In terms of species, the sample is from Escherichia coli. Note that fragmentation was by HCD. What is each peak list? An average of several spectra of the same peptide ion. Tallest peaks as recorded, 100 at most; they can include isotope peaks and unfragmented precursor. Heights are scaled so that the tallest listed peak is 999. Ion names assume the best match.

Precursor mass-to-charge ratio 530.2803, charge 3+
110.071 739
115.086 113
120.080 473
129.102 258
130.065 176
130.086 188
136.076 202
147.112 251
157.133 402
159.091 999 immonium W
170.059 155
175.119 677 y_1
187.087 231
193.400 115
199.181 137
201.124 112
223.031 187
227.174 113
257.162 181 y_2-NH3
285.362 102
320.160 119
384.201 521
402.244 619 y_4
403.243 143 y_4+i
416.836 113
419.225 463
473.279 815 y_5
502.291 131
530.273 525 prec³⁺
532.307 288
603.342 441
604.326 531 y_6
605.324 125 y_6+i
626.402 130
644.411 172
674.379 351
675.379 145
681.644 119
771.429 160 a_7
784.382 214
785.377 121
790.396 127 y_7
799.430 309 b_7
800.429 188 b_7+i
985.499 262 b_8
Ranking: {"ELRELSAWMAGAVR": "90%"}
PTMs: none; Elemental formula: C69H113N21O20S; Bonds covered: 5 of 13; Source protein: Lipoate-protein ligase A (lplA, P32099); Position in protein: 325-338; Order not shown by the fragments: E1-A7, G11-V13